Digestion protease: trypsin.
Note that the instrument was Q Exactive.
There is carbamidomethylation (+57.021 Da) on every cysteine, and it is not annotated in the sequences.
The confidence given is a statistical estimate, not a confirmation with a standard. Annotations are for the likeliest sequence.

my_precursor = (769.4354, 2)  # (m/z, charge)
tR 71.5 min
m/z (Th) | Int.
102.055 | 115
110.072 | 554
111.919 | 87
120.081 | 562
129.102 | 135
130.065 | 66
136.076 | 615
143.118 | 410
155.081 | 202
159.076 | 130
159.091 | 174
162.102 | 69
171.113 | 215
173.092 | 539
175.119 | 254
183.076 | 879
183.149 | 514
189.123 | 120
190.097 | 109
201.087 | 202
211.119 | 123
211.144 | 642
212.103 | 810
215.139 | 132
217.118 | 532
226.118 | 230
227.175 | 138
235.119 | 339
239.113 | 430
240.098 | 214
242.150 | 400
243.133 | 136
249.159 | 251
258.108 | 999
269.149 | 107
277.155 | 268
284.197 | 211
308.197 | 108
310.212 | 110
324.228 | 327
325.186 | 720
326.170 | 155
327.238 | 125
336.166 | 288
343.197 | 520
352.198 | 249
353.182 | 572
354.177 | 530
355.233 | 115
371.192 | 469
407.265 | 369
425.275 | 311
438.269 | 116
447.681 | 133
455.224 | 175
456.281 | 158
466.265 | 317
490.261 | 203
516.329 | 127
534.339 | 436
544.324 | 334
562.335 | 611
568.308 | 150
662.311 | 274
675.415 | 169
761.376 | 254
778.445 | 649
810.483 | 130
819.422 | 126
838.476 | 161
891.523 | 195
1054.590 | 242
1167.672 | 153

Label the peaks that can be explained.
258.108 (b3), 183.076 (b2-H2O), 778.445 (y7), 136.076 (imm Y), 562.335 (internal PILTH), 353.182 (b4-H2O), 110.072 (imm H), 173.092 (a2), 217.118 (y2), 354.177 (y3), 343.197 (a4), 371.192 (b4), 242.150 (internal AGL), 324.228 (internal LPI), 466.265 (b5-H2O), 425.275 (internal PILT), 336.166 (y3-H2O), 352.198 (internal LTH), 1054.590 (y9), 240.098 (b3-H2O), 284.197 (internal GLL), 201.087 (b2), 891.523 (y8), 455.224 (y4), 1167.672 (y10), 568.308 (y5), 102.055 (a1), 355.233 (internal AGLL)

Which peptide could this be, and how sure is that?
EAGLLYLPILTHPT (prob. 99%)

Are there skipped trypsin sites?
Missed cleavages: none.